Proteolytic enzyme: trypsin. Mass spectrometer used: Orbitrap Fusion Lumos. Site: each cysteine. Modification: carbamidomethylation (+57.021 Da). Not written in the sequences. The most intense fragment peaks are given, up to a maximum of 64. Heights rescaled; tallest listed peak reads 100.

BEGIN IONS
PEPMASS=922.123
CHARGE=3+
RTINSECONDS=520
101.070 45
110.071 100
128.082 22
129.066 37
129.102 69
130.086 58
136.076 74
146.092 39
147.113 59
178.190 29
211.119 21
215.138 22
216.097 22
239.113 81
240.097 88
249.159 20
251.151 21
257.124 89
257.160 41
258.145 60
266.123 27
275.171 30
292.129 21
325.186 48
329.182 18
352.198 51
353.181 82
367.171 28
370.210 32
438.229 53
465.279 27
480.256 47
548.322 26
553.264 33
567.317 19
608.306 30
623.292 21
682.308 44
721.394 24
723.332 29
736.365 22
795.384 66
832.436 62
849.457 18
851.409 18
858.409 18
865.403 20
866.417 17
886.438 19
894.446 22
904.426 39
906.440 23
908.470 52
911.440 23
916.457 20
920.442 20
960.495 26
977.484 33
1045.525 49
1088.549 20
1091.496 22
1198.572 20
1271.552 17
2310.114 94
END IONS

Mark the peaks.
147.11  y1
275.17  y2
438.23  y3
553.26  y4
682.31  y5
795.38  y6
908.47  y7
1045.53  y8
257.12  b2
370.21  b3
721.39  b6
849.46  b7
129.10  y1-H2O
130.09  y1-NH3
257.16  y2-H2O
258.15  y2-NH3
239.11  b2-H2O
240.10  b2-NH3
352.20  b3-H2O
353.18  b3-NH3
465.28  b4-H2O
567.32  b5-NH3
832.44  b7-NH3
960.50  b8-NH3
480.26  b8-H2O++
1088.55  b9-NH3
851.41  b14-H2O++
920.44  b15-NH3++
2310.11  b19-NH3
101.07  a1
916.46  precursor-NH3+++
215.14  internal LT
251.15  internal HL
266.12  internal HQ
292.13  internal YQ
367.17  internal THQ
110.07  immonium H
136.08  immonium Y

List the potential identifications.
QQILTHQQQLEEQDHLLEDYQK
Estimated probability: 0.99

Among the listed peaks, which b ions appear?
b2, b3, b6 and b7.